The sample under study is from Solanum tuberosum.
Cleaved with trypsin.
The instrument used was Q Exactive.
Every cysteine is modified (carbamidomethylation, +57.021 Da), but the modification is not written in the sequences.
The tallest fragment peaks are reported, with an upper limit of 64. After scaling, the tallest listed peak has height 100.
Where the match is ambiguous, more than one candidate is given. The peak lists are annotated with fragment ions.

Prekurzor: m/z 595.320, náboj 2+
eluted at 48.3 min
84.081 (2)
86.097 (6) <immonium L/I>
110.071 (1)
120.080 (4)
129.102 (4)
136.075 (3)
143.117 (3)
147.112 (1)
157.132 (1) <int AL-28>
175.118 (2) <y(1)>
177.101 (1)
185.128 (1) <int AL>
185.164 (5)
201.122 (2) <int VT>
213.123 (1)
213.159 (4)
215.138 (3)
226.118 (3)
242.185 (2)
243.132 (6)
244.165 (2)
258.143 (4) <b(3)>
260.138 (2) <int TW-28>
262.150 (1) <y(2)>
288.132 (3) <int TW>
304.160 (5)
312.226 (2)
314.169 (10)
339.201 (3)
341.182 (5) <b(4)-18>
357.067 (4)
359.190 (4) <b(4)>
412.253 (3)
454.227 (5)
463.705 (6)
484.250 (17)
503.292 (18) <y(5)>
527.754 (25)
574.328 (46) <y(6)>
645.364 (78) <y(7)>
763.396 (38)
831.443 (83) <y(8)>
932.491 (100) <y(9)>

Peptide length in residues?
Residue count: 12.

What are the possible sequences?
TGVTWAAGALSR [firm]

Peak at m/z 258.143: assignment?
m/z 258.143 corresponds to b(3), i.e. the first 3 residues (TGV), charge 1+.

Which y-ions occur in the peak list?
y1, y2, y5, y6, y7, y8 and y9.

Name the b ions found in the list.
b3 and b4.

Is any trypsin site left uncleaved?
The peptide contains none.